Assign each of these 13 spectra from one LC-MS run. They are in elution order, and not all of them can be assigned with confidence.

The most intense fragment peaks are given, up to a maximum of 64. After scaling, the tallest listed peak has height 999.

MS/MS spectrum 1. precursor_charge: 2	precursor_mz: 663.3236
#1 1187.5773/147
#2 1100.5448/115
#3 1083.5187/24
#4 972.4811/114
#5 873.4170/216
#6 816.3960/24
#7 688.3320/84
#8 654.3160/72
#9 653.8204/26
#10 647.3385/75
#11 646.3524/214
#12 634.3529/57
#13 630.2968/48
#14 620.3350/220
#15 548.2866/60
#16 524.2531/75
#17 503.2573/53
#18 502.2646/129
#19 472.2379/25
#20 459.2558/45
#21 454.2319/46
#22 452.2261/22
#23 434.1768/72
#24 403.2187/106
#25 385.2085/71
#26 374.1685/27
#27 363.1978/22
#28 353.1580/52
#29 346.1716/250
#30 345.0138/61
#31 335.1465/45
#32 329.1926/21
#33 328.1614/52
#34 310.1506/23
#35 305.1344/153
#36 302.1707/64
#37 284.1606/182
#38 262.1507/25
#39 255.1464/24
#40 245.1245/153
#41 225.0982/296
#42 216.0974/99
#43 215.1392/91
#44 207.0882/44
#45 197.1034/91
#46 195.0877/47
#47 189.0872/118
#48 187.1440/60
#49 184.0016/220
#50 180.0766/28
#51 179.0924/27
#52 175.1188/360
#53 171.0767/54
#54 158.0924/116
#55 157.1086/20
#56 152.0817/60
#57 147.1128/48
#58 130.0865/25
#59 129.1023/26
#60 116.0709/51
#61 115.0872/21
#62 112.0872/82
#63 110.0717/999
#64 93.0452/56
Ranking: none found
Part of the spectrum fits: HSQVGQGQSSGPR [z=2] - y1 (175.12) | b2 (225.10) | y3 (329.19) | b3 (353.16) | b4 (452.23) | y5 (503.26) | y8 (816.40) | y9 (873.42) | y10 (972.48) | y11 (1100.54) | y12 (1187.58)

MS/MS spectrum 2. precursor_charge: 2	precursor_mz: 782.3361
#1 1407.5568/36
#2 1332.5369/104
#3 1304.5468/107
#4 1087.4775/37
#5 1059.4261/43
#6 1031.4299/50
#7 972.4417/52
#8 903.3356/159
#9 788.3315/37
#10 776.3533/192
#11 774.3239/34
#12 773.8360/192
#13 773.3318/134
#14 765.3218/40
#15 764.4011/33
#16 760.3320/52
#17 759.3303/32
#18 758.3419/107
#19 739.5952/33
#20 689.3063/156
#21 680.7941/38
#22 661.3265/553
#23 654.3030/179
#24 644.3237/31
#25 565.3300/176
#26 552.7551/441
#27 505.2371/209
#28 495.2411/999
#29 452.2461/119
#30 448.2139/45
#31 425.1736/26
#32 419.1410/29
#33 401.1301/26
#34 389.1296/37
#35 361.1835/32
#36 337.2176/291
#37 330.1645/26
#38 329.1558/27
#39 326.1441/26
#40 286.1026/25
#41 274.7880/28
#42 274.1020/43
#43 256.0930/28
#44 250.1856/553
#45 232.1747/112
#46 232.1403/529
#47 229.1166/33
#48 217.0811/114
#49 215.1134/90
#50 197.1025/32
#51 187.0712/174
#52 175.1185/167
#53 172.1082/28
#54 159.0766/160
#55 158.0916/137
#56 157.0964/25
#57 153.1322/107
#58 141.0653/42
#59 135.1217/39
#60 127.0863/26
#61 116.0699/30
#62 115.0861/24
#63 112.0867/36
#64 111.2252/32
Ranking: {"GETGDDGRDGVGSEGR": "99%"}
Modifications: none | Formula: C58H94N22O29 | Stretches of unproven order: G1-E2, T3-D5, G7-R8, G10-V11
Matched peaks: y1 +R (175.12) | y2 +G (232.14) | y3 +E (361.18) | y4 +S (448.21) | y5 +G (505.24) | y7 +GV (661.33) | y8 +D (776.35) | y10^2 +GR (495.24) | y11^2 +D (552.76) | y14^2 +TGD (689.31) | b2 +GE (187.07) | b9 (903.34) | b11 +GV (1059.43) | b14 +GSE (1332.54) | y1-17 (158.09) | y2-17 (215.11) | y8-18 (758.34) | y8-17 (759.33) | y10-17 (972.44) | y11-17 (1087.48) | y14-17^2 (680.79) | a2 (159.08) | parent-18^2 (773.33) | internal GV (157.10) | internal SE (217.08) | internal TGD-18 (256.09) | internal TGD (274.10) | internal DGR (329.16) | internal TGDD (389.13) | imm R-17 (112.09) | parent-18^2 isotope (773.84)

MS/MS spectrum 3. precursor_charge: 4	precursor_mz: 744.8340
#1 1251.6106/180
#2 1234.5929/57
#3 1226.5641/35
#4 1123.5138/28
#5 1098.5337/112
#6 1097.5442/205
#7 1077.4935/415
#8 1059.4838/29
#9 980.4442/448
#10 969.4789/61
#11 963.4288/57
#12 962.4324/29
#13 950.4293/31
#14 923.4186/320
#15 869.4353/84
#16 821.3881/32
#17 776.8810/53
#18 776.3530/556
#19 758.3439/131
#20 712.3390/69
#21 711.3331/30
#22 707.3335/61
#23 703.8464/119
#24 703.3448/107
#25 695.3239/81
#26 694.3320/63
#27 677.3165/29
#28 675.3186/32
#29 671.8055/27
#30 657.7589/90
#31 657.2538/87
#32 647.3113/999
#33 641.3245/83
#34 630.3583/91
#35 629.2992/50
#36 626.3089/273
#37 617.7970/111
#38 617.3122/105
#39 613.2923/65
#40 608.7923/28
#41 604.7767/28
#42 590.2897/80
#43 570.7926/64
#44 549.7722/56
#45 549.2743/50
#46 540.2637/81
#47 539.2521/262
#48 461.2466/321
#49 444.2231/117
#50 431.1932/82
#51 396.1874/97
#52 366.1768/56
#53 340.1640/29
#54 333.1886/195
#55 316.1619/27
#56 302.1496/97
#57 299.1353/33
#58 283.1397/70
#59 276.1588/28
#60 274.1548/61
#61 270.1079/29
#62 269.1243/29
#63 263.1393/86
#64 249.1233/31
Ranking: no reliable match

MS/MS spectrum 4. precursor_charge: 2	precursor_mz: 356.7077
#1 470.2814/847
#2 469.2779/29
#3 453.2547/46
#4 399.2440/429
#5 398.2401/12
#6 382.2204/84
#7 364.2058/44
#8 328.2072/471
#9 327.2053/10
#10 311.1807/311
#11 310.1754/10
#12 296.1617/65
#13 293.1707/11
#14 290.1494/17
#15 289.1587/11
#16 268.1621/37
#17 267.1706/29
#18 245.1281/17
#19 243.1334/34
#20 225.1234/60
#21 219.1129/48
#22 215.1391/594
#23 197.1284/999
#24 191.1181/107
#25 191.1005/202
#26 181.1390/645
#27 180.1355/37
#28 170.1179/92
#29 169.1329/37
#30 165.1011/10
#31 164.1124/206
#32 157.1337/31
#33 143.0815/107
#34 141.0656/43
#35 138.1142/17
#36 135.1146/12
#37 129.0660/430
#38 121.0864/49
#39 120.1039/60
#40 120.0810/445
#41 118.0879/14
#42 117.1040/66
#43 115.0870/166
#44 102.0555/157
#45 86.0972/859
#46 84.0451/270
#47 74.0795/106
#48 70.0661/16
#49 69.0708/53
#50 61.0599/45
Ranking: not identified

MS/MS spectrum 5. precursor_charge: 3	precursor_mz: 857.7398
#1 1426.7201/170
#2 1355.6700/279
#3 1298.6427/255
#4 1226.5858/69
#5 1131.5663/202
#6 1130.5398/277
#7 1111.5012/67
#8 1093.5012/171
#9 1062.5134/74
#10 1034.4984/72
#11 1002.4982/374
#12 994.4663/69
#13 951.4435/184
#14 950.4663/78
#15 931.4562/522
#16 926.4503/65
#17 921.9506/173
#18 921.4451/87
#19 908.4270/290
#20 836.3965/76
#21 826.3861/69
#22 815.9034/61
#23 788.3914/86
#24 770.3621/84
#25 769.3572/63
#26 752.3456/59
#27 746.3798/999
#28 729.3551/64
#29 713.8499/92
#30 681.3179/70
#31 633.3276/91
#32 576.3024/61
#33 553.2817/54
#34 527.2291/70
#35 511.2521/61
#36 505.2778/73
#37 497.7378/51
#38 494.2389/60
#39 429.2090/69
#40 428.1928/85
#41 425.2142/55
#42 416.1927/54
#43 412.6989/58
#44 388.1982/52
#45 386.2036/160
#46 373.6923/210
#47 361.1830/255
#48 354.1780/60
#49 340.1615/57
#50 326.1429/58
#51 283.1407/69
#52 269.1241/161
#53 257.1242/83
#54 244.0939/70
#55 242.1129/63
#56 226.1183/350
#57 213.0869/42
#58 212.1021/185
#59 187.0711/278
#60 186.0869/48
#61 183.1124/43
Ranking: not identified

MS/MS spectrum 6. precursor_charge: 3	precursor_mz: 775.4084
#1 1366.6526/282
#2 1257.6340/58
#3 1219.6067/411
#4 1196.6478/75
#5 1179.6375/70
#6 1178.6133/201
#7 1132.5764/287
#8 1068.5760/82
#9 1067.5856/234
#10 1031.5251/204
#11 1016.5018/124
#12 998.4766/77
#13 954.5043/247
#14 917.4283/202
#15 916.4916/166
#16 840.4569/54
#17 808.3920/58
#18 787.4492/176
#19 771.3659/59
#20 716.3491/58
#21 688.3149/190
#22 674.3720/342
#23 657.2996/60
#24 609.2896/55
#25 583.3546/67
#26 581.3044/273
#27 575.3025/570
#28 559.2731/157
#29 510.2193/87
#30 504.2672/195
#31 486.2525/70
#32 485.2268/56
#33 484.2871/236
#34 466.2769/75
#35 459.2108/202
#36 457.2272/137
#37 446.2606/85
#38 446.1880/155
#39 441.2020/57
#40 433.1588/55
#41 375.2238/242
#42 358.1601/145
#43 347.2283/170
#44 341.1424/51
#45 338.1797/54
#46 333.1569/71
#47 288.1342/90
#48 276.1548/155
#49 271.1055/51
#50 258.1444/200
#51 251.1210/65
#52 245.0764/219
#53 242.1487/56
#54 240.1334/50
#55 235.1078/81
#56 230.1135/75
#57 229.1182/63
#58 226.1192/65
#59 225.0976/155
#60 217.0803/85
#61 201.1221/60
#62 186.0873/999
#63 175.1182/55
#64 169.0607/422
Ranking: {"SDKDLETQVIQLNEQVHSLK": "99%"}
Modifications: none | Formula: C99H166N28O36 | Stretches of unproven order: S1-D4, T7-Q8, V9-Q11, E14-Q15, S18-K20
Matched peaks: y3 +SLK (347.23) | y4 +H (484.29) | y5 +V (583.35) | y7 +EQ (840.46) | y8 +N (954.50) | y9 +L (1067.59) | b4 (446.19) | b5 +L (559.27) | b6 +E (688.31) | b8 +TQ (917.43) | b8^2 (459.21) | b11 +VIQ (1257.63) | y4-18 (466.28) | y10-17 (1178.61) | b9-18 (998.48) | internal HSL (338.18) | internal DLE (358.16) | internal KDLE (486.25)
Probably mixed in: GQFSTDELVAEVEK [z=2] - b2 (186.09) | y2 (276.15) | b3 (333.16) | y3 (375.22) | y4 (504.27) | y5 (575.30) | y6 (674.37) | y9 (1031.53) | y10 (1132.58) | y11 (1219.61)

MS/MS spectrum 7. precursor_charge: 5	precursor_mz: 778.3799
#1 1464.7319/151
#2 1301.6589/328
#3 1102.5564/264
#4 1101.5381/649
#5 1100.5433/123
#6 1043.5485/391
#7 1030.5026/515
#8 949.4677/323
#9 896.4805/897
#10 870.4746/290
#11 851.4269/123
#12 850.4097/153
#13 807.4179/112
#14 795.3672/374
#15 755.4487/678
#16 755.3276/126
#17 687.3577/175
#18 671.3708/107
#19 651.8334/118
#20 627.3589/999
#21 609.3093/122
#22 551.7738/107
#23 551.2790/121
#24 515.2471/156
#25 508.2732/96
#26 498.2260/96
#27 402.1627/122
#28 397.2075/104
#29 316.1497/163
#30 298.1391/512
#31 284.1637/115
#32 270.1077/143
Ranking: {"DVTVTAIGIGDMFHEKHESENLYSIAC[Carbamidomethyl]DKPQQVR": "90%"}
Modifications: carbamidomethylation on C27 | Formula: C167H263N47O56S2 | Stretches of unproven order: D1-T3, V4-D11, M12-L22, S24-I25, P30-R34
Matched peaks: y5 (627.36) | y6 +K (755.45) | y7 +D (870.47) | y8 +C[Carbamidomethyl] (1030.50) | y9 +A (1101.54) | y9^2 (551.28) | y11 +SI (1301.66) | y12 +Y (1464.73) | y23^3 (949.47) | b3 +DVT (316.15) | b3-18 (298.14) | b4-18 (397.21)

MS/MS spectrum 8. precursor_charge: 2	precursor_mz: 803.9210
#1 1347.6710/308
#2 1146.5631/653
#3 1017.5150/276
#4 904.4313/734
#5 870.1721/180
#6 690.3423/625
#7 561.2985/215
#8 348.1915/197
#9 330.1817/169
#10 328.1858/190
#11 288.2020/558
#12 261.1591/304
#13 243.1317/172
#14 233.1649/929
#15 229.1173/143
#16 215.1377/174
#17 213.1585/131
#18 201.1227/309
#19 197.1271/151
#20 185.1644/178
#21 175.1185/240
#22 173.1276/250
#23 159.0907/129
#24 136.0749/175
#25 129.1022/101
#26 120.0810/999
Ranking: {"LFSLELVDESGEIR": "99%"}
Modifications: none | Formula: C71H115N17O25 | Stretches of unproven order: L1-F2, V7-D8, S10-E12
Matched peaks: y1 +R (175.12) | y2 +I (288.20) | y5 +SGE (561.30) | y6 +E (690.34) | y8 +VD (904.43) | y9 +L (1017.52) | y10 +E (1146.56) | b2 +LF (261.16) | b3 +S (348.19) | b3-18 (330.18) | a2 (233.16) | internal SL-28 (173.13) | internal LV-28 (185.16) | internal SL (201.12) | internal LV (213.16) | internal LE-28 (215.14) | internal LE (243.13) | internal LVD (328.19) | imm F (120.08)

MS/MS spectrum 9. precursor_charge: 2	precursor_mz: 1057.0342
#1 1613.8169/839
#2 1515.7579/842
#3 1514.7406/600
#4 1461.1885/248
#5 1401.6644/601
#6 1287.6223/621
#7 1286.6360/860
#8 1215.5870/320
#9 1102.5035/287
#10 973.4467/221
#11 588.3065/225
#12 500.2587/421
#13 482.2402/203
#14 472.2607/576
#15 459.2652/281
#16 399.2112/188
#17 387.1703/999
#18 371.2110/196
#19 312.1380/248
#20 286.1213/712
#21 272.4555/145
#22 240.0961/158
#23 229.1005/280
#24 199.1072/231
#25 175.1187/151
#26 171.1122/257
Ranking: {"TPMGIVLDALEQQEEGINR": "99%"}
Modifications: none | Formula: C89H149N25O32S | Stretches of unproven order: T1-P2, M3-G4, E11-E14, G16-N18
Matched peaks: y1 +R (175.12) | y4 +GIN (459.27) | y5 +E (588.31) | y9 (1102.50) | y10 +L (1215.59) | y11 +A (1286.64) | y12 +D (1401.66) | y13 +L (1514.74) | y14 +V (1613.82) | b2 +TP (199.11) | b4 +MG (387.17) | b5 +I (500.26) | b3-18 (312.14) | b5-18 (482.24) | a2 (171.11) | a5 (472.26) | internal PM (229.10) | internal PMG (286.12)

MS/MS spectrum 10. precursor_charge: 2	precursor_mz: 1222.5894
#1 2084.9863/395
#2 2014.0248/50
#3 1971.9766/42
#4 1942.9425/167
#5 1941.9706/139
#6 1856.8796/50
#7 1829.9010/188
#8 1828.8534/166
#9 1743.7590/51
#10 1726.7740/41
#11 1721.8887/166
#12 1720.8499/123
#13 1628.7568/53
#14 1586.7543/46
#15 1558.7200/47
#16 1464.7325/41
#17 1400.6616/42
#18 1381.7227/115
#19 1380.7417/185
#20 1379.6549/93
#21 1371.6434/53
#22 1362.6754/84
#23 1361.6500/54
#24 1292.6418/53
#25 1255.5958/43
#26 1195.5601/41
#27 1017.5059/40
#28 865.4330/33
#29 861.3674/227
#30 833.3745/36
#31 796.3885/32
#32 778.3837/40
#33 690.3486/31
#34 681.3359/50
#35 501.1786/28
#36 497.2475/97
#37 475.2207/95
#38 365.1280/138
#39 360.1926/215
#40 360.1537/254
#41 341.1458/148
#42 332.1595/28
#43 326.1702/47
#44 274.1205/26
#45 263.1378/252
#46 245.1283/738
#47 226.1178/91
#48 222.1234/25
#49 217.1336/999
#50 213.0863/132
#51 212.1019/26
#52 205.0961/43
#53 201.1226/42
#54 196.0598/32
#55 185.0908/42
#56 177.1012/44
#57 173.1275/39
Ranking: {"GFC[Carbamidomethyl]PQDRPPSLGSWASILDPFP": "90%"}
Modifications: carbamidomethylation on C3 | Formula: C112H162N28O32S | Stretches of unproven order: G1-F2, P4-R7, P8-L11, G12-S16, F21-P22
Matched peaks: y2 +FP (263.14) | y3 +P (360.19) | y4 +D (475.22) | b2 +GF (205.10) | b3 +C[Carbamidomethyl] (365.13) | b7 (861.37) | b11 (1255.60) | b16 (1743.76) | b17 +I (1856.88) | b19 +LD (2084.99) | y2-18 (245.13) | y16-18 (1721.89) | b16-17 (1726.77) | a2 (177.10) | a7 (833.37) | internal LDP (326.17) | internal PQD (341.15) | internal DPF (360.15) | internal PQDR (497.25) | internal C[Carbamidomethyl]PQD (501.18)

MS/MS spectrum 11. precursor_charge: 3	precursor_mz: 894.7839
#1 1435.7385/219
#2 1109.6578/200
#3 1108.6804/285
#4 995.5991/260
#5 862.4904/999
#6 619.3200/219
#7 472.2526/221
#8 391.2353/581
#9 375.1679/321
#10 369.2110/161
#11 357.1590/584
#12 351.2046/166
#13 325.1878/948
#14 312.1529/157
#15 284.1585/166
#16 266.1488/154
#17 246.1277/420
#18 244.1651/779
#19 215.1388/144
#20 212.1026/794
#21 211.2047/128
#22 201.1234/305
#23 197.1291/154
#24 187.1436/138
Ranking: {"ITC[Carbamidomethyl]IYDPLGTISEEDLPNLFFPK": "90%"}
Modifications: carbamidomethylation on C3 | Formula: C124H188N26O38S | Stretches of unproven order: I1-T2, I4-I11, S12-L16, P17-F20, P22-K23
Matched peaks: y2 +PK (244.17) | y3 +F (391.24) | y7 (862.49) | y12 (1435.74) | b2 +IT (215.14) | b3 +C[Carbamidomethyl] (375.17) | b2-18 (197.13) | b3-18 (357.16) | a2 (187.14) | internal IS (201.12) | internal PN (212.10) | internal LPN (325.19) | internal PLGT (369.21) | internal PNLF (472.25) | internal PNLFF (619.32)

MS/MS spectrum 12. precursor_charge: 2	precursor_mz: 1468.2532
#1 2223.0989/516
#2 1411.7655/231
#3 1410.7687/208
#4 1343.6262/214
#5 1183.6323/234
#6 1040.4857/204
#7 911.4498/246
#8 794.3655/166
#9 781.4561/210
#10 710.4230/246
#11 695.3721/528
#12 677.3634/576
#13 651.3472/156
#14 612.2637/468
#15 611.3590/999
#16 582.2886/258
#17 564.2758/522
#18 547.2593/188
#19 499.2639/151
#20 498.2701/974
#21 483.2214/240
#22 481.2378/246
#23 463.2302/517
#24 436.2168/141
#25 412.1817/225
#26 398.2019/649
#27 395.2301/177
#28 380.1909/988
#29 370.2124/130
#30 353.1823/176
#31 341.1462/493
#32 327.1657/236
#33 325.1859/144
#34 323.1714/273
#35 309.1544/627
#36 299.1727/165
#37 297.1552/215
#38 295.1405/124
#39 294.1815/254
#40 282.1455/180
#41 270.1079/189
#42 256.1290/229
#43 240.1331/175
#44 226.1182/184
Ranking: {"TGPAATTLPDGAAAESLVESSEVAVIGFFK": "90%"}
Modifications: none | Formula: C131H207N31O45 | Stretches of unproven order: T1-P3, T6-L8, P9-E19, S20-V23, G27-F28, F29-K30
Matched peaks: y2 +FK (294.18) | y4 +GF (498.27) | y5 +I (611.36) | y6 +V (710.42) | y7 +A (781.46) | y11 (1183.63) | y22 (2223.10) | b3 +TGP (256.13) | b4 +A (327.17) | b5 +A (398.20) | b4-18 (309.15) | b5-18 (380.19) | b6-18 (481.24) | b7-18 (582.29) | b8-18 (695.37) | a4 (299.17) | internal GPA (226.12) | internal PAA (240.13) | internal PDG (270.11) | internal GPAA (297.16) | internal PDGA (341.15) | internal PDGAA (412.18) | internal PDGAAA (483.22)

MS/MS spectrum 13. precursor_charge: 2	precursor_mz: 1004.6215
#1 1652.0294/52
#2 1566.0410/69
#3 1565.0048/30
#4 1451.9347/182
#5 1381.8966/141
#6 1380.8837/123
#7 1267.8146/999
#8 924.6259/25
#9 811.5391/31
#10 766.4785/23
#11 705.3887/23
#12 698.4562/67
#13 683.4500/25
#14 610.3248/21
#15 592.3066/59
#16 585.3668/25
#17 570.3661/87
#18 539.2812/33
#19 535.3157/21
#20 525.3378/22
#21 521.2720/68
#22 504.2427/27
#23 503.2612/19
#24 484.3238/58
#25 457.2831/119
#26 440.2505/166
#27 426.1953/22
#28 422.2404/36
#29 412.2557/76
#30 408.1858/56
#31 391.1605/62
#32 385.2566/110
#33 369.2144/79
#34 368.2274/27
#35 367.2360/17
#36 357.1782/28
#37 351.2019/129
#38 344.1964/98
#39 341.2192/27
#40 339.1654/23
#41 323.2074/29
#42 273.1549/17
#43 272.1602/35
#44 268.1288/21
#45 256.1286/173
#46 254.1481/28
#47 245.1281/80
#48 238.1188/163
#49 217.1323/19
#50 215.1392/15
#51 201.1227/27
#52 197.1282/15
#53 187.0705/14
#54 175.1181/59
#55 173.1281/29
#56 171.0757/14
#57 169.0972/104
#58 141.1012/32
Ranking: {"STPASLALPFVLILTVPLR": "90%"}
Modifications: none | Formula: C96H162N22O24 | Stretches of unproven order: S1-A4, P9-V11, P17-L18
Matched peaks: y1 +R (175.12) | y3 +PL (385.26) | y4 +V (484.32) | y5 +T (585.37) | y6 +L (698.46) | y7 +I (811.54) | y8 +L (924.63) | y11 +PFV (1267.81) | y12 +L (1380.88) | y13 +A (1451.93) | y14 +L (1565.00) | y15 +S (1652.03) | b4 (357.18) | y3-17 (368.23) | b2-18 (171.08) | b3-18 (268.13) | b4-18 (339.17) | b5-18 (426.20) | b6-18 (539.28) | b7-18 (610.32) | internal PA-28 (141.10) | internal PA (169.10) | internal SL-28 (173.13) | internal VP (197.13) | internal SL (201.12) | internal LT (215.14) | internal PF-28 (217.13) | internal PAS-18 (238.12) | internal PF (245.13) | internal ASL-18 (254.15) | internal PAS (256.13) | internal ASL (272.16) | internal PFV (344.20) | internal PASL (369.21) | internal PASLA (440.25) | internal LPFV (457.28) | internal PFVLI (570.37) | internal PFVLIL (683.45) | y12 isotope (1381.90)

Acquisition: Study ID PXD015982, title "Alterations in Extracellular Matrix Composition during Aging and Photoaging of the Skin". Species sampled: Homo sapiens. Enzymatic digestion was performed using trypsin. Tandem mass spectra were obtained on LTQ Orbitrap Velos.